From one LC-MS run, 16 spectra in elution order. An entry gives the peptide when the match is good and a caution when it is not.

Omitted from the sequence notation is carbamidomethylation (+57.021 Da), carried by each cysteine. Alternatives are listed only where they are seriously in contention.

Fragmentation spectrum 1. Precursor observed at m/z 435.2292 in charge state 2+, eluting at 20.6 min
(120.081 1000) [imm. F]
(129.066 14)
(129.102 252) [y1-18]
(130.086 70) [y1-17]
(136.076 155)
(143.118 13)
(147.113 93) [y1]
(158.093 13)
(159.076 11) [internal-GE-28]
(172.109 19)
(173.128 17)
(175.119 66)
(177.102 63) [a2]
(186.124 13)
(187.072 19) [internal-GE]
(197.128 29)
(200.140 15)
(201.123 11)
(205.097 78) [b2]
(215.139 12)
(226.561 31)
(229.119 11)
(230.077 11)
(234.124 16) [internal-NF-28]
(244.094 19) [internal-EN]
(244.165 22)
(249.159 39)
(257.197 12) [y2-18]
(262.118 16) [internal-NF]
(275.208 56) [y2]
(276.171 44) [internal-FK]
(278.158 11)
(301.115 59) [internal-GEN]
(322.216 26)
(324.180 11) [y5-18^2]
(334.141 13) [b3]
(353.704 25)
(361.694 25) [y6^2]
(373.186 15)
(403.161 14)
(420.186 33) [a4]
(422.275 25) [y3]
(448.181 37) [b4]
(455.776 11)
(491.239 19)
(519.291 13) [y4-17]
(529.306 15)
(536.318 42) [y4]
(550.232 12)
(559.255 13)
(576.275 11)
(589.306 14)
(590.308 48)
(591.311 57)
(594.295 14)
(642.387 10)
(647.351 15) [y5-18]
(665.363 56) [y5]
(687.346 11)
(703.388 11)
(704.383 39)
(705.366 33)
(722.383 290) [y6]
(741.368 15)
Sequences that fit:
* FGENFKK - 99%
Formula: C41H60N10O11
Matched intensity: 72%

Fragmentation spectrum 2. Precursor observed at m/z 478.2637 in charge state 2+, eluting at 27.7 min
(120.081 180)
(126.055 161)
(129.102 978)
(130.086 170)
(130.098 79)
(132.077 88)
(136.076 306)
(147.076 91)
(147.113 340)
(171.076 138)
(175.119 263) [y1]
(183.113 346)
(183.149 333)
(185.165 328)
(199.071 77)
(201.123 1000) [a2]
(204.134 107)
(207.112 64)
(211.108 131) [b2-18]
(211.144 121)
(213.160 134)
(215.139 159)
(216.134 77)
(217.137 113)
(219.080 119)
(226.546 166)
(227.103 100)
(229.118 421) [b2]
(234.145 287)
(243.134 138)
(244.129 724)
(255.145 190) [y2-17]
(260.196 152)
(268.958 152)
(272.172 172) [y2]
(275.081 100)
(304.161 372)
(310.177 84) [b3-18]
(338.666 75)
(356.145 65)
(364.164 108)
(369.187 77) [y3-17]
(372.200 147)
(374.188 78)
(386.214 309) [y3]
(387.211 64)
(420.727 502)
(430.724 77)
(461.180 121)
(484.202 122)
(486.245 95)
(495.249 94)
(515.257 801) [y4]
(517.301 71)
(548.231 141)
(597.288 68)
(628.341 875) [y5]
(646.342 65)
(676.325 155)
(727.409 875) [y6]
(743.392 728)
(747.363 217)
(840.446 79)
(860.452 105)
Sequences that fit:
* EVVIENPR - 99%
Formula: C41H70N12O14
Matched intensity: 34%
Probably co-isolated: LPPEEQLK/2 at m/z 477.27, with y1 147.113, b2 211.144, y2 260.196, y4 517.301, y5 646.342, y6 743.392, y7 840.446

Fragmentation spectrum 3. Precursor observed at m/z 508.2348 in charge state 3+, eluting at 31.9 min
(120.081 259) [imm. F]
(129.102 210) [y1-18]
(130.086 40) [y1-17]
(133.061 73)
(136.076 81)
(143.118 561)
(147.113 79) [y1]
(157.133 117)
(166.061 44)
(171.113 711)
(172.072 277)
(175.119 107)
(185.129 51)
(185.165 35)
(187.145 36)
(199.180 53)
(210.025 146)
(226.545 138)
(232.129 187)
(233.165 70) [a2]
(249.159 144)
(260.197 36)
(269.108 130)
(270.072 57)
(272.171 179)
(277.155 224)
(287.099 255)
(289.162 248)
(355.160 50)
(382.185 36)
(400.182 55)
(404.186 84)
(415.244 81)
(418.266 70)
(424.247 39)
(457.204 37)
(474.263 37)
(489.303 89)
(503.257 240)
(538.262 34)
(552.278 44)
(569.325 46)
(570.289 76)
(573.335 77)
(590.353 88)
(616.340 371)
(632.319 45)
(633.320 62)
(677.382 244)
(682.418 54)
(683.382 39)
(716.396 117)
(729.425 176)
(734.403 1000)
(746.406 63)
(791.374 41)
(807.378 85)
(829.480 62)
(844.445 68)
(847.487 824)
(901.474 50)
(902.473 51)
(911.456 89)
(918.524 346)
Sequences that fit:
* LFGNNFSHEESNK - 60%
* something else - 40%
Probably co-isolated: NGDILVDNR/2 at m/z 508.26, with b2 172.072, y1 175.119, b3 287.099, y2 289.162, b4 400.182, y3 404.186, y4 503.257, y5 616.340, y6 729.425, y8 901.474

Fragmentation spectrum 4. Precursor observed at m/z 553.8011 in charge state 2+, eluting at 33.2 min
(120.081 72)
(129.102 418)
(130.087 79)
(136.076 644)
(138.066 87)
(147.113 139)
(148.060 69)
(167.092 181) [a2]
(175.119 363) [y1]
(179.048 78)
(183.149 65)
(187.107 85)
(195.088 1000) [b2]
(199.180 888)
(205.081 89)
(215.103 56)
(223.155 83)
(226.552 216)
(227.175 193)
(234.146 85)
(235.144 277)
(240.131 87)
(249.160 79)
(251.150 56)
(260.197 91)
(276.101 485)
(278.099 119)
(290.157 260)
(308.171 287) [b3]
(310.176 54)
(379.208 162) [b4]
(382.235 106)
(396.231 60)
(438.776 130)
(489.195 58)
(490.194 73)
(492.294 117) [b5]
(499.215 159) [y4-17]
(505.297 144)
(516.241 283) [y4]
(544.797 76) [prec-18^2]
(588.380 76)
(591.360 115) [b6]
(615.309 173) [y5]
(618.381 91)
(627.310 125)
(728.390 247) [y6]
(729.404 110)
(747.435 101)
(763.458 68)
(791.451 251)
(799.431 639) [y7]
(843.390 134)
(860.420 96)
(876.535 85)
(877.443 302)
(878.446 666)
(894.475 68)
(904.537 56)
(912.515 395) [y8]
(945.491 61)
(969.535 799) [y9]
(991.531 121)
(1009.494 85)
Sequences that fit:
* HGIALVPEDR - 99%
Formula: C48H79N15O15
Matched intensity: 39%

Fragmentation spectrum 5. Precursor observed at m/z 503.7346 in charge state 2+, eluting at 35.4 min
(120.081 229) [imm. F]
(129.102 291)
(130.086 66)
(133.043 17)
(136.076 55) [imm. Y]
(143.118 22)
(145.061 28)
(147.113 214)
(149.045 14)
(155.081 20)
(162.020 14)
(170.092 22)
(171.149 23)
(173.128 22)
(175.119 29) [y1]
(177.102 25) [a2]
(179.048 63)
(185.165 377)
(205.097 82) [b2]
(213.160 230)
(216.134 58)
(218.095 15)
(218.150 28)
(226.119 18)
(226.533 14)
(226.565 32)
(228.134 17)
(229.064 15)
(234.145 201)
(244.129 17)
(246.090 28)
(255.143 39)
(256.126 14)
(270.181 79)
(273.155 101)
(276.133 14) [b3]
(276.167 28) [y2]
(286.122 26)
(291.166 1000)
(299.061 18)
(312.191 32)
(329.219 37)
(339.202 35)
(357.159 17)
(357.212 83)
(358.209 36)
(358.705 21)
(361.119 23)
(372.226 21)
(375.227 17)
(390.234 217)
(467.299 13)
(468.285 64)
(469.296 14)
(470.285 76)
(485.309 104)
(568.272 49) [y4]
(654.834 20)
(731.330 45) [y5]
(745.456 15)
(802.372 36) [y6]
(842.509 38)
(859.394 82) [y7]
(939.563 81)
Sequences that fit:
* FGAYYETR - 90%
Formula: C47H63N11O14
Matched intensity: 14%

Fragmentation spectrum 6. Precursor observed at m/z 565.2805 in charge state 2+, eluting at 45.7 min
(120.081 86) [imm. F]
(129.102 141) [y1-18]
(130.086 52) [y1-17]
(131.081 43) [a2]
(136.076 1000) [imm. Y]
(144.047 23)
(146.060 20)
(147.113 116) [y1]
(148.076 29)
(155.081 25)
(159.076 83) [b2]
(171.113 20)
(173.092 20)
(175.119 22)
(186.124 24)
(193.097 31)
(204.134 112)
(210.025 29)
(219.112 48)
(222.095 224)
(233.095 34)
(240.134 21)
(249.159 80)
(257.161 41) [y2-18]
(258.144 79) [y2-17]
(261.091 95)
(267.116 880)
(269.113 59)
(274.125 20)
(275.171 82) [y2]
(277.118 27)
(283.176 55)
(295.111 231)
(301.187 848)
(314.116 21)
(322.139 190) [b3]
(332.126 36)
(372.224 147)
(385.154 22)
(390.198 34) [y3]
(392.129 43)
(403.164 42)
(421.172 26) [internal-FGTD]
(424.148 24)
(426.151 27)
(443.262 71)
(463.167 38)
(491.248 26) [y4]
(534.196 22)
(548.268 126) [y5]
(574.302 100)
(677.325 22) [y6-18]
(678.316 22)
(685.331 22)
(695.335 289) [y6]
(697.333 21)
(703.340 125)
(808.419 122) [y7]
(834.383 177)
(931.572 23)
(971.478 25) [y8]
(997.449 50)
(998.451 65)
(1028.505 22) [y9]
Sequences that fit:
* TGYIFGTDQK - 99%
Formula: C51H76N12O17
Matched intensity: 39%
Probably co-isolated: MYMEMAAPGK/2 at m/z 564.75, with y2 204.134, b2 295.111, y3 301.187, y4 372.224, b3 426.151, y5 443.262, y6 574.302, y7 703.340, y8 834.383, y9 997.449

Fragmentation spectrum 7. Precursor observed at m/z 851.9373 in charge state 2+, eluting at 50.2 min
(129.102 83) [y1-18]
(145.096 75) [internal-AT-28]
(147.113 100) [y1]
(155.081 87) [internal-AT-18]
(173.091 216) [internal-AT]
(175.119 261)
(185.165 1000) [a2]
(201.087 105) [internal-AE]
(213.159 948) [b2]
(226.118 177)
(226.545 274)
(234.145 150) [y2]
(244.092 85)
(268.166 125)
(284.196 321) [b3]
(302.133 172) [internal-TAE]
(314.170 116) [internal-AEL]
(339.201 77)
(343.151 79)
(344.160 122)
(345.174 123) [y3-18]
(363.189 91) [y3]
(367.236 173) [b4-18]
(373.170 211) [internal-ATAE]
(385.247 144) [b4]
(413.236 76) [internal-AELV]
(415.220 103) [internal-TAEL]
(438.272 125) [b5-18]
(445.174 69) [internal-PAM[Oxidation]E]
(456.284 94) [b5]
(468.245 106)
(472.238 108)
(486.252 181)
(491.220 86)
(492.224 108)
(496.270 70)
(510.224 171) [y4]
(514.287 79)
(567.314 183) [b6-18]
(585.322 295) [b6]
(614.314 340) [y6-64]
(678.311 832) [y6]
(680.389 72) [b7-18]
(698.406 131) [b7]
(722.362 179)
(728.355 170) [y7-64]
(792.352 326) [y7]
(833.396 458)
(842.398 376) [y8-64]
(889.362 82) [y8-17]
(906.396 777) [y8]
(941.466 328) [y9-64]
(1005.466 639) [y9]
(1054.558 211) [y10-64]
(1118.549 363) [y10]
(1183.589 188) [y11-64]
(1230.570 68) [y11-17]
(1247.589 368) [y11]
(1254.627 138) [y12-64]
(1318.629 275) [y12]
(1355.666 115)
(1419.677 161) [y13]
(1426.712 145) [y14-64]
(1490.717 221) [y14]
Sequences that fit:
* VIATAELVNNPAM[Oxidation]ESK - 99%
Formula: C72H123N19O26S
Matched intensity: 81%

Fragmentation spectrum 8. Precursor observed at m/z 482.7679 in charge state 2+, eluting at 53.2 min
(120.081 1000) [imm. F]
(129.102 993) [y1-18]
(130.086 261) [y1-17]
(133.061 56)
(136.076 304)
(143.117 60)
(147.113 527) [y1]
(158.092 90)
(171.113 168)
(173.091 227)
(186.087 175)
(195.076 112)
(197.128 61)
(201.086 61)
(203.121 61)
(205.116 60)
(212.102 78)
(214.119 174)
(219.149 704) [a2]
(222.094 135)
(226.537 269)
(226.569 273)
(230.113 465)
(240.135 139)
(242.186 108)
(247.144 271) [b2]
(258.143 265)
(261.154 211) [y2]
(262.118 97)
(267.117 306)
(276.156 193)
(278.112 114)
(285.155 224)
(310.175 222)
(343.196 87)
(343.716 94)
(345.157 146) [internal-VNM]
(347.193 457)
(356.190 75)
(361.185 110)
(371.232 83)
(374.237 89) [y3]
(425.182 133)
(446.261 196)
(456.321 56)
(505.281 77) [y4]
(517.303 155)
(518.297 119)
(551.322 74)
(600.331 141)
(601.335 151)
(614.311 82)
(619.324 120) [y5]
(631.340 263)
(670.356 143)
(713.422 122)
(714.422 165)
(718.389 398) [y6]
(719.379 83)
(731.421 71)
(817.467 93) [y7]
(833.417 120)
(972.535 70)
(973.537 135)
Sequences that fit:
* FVVNMINK - 99%
Formula: C44H73N11O11S
Matched intensity: 39%

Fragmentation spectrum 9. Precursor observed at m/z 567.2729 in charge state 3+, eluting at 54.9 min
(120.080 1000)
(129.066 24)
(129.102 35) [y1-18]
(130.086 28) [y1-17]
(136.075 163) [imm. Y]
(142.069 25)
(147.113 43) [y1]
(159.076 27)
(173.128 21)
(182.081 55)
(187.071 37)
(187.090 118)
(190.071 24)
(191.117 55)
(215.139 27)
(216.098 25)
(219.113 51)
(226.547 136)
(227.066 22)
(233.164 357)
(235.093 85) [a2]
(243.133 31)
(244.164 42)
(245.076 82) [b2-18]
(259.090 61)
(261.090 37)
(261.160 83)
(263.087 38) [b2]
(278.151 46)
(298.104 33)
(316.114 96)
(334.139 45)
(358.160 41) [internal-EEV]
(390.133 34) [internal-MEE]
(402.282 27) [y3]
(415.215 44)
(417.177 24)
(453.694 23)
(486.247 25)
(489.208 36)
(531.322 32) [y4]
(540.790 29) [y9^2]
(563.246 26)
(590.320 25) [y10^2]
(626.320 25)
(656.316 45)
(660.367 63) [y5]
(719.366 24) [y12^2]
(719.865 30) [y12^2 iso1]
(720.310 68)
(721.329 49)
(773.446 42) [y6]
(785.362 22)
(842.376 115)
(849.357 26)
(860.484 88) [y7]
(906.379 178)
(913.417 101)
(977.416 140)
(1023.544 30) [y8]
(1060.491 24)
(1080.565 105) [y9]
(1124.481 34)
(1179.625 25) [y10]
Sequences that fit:
* MMEEVGYSLEEVRK - 50%
* MMEEVGYSIEEVRK - 50%
Probably co-isolated: FLEDAFAGESM[Oxidation]AHMK/3 at m/z 567.25, with b2 261.160, y2 278.151, y4 486.247, y6 720.310, y7 849.357, y8 906.379, y9 977.416, y10 1124.481

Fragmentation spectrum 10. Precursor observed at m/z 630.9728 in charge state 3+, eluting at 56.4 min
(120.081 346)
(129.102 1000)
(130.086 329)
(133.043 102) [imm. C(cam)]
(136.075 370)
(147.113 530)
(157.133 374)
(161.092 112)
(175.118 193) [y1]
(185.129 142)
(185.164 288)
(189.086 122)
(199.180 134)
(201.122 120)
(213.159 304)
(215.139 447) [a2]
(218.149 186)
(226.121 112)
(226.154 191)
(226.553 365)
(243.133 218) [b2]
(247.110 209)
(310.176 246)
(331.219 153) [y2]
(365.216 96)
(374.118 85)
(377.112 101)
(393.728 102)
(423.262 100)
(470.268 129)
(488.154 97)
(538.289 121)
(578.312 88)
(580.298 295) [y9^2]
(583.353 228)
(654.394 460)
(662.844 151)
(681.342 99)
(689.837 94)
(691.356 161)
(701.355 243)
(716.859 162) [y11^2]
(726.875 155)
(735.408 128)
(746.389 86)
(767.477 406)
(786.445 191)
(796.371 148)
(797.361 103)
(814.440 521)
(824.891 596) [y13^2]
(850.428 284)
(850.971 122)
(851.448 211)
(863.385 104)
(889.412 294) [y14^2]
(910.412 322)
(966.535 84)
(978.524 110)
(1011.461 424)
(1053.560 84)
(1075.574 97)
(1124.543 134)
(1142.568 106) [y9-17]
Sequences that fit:
* IESECLPITIECDRR - 90%
Formula: C77H131N23O28S2
Matched intensity: 18%
Probably co-isolated: TSNIRELPKDLQEFAK/3 at m/z 630.34, with y1 147.113, b2 189.086, y2 218.149, y3 365.216, b6 701.355, b7 814.440, y7 850.428, y8 978.524, y9 1075.574

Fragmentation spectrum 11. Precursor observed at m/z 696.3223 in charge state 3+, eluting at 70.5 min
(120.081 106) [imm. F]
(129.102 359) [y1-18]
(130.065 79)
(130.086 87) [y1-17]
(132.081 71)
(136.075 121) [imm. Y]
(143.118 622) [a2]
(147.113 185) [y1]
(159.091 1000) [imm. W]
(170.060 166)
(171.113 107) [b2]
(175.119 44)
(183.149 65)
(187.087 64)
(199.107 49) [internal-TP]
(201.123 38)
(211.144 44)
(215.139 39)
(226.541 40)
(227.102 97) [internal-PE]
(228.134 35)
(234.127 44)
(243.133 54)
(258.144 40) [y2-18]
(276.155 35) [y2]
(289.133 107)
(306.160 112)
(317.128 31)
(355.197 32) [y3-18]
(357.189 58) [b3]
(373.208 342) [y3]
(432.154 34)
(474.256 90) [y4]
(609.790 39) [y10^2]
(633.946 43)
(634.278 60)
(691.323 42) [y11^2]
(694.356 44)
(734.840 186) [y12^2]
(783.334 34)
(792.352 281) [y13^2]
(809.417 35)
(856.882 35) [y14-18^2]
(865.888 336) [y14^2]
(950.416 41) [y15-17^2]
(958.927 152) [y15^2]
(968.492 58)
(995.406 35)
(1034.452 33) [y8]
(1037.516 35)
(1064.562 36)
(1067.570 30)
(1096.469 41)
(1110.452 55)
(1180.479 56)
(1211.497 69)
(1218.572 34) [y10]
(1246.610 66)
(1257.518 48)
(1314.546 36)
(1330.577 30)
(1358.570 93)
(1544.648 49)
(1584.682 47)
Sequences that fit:
* GIWFDSYAIRDCETPEK - 99%
Formula: C93H135N23O30S
Matched intensity: 69%

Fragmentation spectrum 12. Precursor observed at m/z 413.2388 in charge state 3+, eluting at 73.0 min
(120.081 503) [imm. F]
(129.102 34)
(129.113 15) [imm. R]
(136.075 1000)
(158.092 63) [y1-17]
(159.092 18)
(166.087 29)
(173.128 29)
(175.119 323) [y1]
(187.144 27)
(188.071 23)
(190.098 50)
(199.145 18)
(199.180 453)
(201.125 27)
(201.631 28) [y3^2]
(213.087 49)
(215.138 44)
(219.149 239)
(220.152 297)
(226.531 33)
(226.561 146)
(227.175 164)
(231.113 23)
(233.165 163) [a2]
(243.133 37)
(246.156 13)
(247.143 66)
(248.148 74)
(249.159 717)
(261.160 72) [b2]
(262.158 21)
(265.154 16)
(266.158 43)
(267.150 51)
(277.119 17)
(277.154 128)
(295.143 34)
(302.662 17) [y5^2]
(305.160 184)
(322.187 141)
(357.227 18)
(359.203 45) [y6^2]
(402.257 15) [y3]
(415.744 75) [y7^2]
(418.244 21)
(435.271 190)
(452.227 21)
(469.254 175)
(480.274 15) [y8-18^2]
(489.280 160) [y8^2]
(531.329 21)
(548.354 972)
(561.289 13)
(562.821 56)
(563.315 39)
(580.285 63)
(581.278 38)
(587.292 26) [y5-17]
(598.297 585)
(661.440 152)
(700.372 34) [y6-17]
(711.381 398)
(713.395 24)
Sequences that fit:
* LFFLLSDARR - 99%
Formula: C58H92N16O14
Matched intensity: 18%

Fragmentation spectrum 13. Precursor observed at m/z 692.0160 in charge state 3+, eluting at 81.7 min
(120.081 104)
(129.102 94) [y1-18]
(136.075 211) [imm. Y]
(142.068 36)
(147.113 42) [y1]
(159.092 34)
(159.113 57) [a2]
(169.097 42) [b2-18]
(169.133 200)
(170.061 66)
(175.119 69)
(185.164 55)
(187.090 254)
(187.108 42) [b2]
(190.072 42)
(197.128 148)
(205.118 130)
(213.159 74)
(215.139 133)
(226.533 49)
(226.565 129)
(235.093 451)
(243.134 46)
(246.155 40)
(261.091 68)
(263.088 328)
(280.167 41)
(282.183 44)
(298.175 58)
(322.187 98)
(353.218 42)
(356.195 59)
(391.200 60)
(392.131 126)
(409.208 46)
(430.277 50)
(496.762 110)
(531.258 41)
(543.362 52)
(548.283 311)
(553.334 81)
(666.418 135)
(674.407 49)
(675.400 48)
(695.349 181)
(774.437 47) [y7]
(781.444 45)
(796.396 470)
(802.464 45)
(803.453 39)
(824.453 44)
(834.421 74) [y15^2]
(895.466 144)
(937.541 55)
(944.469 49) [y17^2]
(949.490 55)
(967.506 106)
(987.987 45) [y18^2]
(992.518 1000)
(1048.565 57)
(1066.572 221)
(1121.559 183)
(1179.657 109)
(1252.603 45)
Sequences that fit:
* VSGYSGYSEELKSILENAK - 90%
Formula: C91H144N22O33
Matched intensity: 9%

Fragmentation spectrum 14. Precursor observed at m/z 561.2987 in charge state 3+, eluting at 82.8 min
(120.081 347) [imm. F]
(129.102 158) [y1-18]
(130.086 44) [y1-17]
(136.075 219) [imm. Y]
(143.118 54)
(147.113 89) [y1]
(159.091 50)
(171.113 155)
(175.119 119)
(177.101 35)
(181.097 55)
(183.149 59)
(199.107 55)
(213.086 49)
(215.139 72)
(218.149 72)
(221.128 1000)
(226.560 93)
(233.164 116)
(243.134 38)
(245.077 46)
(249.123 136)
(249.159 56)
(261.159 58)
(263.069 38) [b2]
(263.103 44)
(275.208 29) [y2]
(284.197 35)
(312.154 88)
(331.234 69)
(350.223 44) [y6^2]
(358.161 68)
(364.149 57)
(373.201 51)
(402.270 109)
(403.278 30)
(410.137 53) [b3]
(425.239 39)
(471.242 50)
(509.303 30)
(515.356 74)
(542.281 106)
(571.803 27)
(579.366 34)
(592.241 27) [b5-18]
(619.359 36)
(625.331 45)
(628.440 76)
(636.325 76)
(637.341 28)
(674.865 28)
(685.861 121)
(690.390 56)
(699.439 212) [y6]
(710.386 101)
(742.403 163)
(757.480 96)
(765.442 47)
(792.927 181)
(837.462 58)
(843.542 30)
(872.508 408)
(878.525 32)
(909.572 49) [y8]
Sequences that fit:
* M[Oxidation]DFLSYPLPDVLKK - 90%
Formula: C79H124N16O22S
Matched intensity: 21%
Probably co-isolated: TFDELIALAK/2 at m/z 560.81, with y2 218.149, b2 249.123, y3 331.234, b3 364.149, y4 402.270, y5 515.356, y6 628.440, y7 757.480, y8 872.508

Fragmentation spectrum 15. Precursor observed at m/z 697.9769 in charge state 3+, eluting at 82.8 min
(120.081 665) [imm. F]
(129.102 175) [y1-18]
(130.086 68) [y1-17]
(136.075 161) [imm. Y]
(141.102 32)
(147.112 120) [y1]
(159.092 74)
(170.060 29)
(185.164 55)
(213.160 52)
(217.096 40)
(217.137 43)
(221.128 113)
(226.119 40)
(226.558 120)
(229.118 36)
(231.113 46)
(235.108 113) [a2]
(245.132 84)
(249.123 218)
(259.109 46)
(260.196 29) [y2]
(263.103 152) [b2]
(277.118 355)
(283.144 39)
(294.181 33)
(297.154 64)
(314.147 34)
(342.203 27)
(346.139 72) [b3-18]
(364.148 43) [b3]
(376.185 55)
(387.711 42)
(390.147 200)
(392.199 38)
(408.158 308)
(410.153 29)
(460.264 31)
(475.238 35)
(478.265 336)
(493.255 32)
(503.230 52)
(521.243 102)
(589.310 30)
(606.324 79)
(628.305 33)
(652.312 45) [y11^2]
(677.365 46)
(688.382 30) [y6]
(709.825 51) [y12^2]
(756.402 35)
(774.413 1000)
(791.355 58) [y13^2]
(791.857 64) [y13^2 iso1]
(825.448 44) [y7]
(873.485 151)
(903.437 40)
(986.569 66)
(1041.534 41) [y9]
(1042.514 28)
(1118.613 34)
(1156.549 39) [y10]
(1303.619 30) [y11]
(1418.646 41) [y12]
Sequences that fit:
* FDTFYDFDSEHVEEALK - 99%
Formula: C96H130N20O33
Matched intensity: 32%

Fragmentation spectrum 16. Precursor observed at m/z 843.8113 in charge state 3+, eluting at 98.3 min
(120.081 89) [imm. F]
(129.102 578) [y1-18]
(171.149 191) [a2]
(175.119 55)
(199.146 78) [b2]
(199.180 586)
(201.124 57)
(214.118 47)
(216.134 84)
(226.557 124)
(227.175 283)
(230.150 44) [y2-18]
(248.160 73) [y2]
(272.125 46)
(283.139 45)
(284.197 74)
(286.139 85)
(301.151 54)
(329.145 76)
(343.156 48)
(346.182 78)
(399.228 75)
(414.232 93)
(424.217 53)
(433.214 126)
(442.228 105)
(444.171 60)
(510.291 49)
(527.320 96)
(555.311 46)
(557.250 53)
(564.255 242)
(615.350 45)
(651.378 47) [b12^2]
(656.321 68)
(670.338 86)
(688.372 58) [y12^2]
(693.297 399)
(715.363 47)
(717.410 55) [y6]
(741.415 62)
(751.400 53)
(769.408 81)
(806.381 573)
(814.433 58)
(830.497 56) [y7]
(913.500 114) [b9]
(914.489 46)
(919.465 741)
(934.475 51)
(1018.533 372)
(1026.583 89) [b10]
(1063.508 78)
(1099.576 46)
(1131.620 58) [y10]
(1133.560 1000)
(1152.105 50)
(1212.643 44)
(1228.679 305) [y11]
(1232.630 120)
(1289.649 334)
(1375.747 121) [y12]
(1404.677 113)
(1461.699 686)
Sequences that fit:
* VVSKDGLVDIKFPSDVIENILTK - 90%
Formula: C115H193N27O36
Matched intensity: 20%
Probably co-isolated: LLGDGVDVLLEMSGNR/2 at m/z 844.44, with y1 175.119, b2 227.175, b3 284.197, y3 346.182, y4 433.214, b6 555.311, y5 564.255, b7 670.338, y6 693.297, b8 769.408, y7 806.381, y8 919.465, y9 1018.533, y10 1133.560, y11 1232.630, y12 1289.649, y13 1404.677, y14 1461.699

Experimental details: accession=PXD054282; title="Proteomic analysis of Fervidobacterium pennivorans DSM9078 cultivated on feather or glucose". Derived from Fervidobacterium pennivorans DSM 9078. The sample: strain: DSM 9078; genome: CP003260. Digestion was done with trypsin. The mass spectrometer was Orbitrap Exploris 480.